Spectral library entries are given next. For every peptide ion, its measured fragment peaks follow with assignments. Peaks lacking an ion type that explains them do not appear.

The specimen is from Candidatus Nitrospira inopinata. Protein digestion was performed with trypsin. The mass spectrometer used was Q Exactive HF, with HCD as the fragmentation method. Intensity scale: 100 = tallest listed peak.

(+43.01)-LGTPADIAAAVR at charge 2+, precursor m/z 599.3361
883.501 -- 100 y9
214.119 -- 34 b2
129.103 -- 32 a1
157.098 -- 30 b1
442.254 -- 25 y9++
715.411 -- 24 y7
487.300 -- 19 y5
86.097 -- 19 imm. L/I
786.448 -- 19 y8
512.284 -- 16 y11-H2O++
175.119 -- 13 y1
284.125 -- 13 internal-PAD
315.167 -- 12 b3
1041.570 -- 12 y11
483.773 -- 10 y10-H2O++
287.172 -- 10 a3
171.113 -- 10 internal-AV
416.262 -- 8 y4
169.098 -- 7 internal-PA
141.102 -- 7 internal-PA-CO
131.082 -- 5 internal-GT-CO
252.135 -- 4 internal-TPA-H2O
159.077 -- 4 internal-GT
345.225 -- 4 y3
397.209 -- 4 internal-PADI
328.198 -- 4 y3-NH3
468.246 -- 3 internal-PADIA
274.188 -- 2 y2
297.156 -- 2 b3-H2O
539.283 -- 2 internal-PADIAA
866.481 -- 2 y9-NH3
492.779 -- 2 y10++
270.145 -- 2 internal-TPA
865.491 -- 1 y9-H2O
984.543 -- 1 y10
433.250 -- 1 y9-H2O++
256.166 -- 1 internal-IAA
257.160 -- 1 y2-NH3
Assignment confidence: 90%

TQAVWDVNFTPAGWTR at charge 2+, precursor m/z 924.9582
301.151 -- 100 b3
230.114 -- 80 b2
1449.694 -- 60 y12
687.359 -- 49 y6
1049.518 -- 43 y9
1263.615 -- 38 y11
1148.587 -- 35 y10
788.407 -- 25 y7
935.475 -- 19 y8
400.220 -- 18 b4
175.119 -- 17 y1
1619.802 -- 13 y14
1548.761 -- 12 y13
372.225 -- 12 a4
159.092 -- 9 imm. W
302.114 -- 8 internal-WD
670.332 -- 8 y6-NH3
276.167 -- 7 y2
519.269 -- 7 y4
401.183 -- 5 internal-VWD
283.141 -- 5 b3-H2O
472.220 -- 5 internal-AVWD
284.125 -- 5 b3-NH3
212.104 -- 5 b2-H2O
701.326 -- 4 b6
382.209 -- 4 b4-H2O
586.299 -- 4 b5
1432.673 -- 4 y12-NH3
299.172 -- 4 internal-QAV
171.113 -- 4 internal-AV
1032.489 -- 4 y9-NH3
143.118 -- 3 internal-AV-CO
683.316 -- 3 b6-H2O
1246.591 -- 3 y11-NH3
782.386 -- 3 b7-H2O
383.192 -- 3 b4-NH3
200.103 -- 3 internal-QA
462.247 -- 3 y3
286.156 -- 3 internal-VW
800.394 -- 2 b7
213.088 -- 2 b2-NH3
771.386 -- 2 y7-NH3
Assignment confidence: 99%

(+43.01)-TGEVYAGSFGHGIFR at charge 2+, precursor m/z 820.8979
331.126 -- 100 b3
1211.598 -- 90 y11
977.497 -- 84 y9
1048.534 -- 81 y10
430.194 -- 51 b4
184.072 -- 22 b2-H2O
686.375 -- 22 y6
187.072 -- 21 internal-GE
175.119 -- 21 y1
606.303 -- 21 y11++
1310.668 -- 20 y12
833.441 -- 17 y7
920.476 -- 17 y8
492.294 -- 16 y4
136.076 -- 16 imm. Y
120.081 -- 14 imm. F
145.061 -- 13 b1
286.140 -- 13 internal-GEV
524.771 -- 12 y10++
303.131 -- 12 a3
593.258 -- 11 b5
629.354 -- 10 y5
322.188 -- 10 y2
489.253 -- 9 y9++
159.077 -- 8 internal-GE-CO
655.839 -- 7 y12++
402.201 -- 6 a4
1194.578 -- 6 y11-NH3
229.119 -- 5 internal-EV
960.469 -- 5 y9-NH3
959.485 -- 4 y9-H2O
748.870 -- 4 y14++
1031.515 -- 4 y10-NH3
207.113 -- 4 internal-YA-CO
263.139 -- 4 internal-VY
235.145 -- 4 internal-VY-CO
597.297 -- 4 y11-H2O++
202.083 -- 4 b2
235.109 -- 4 internal-YA
201.124 -- 3 internal-EV-CO
460.742 -- 3 y8++
1496.728 -- 3 y14
Assignment confidence: 90%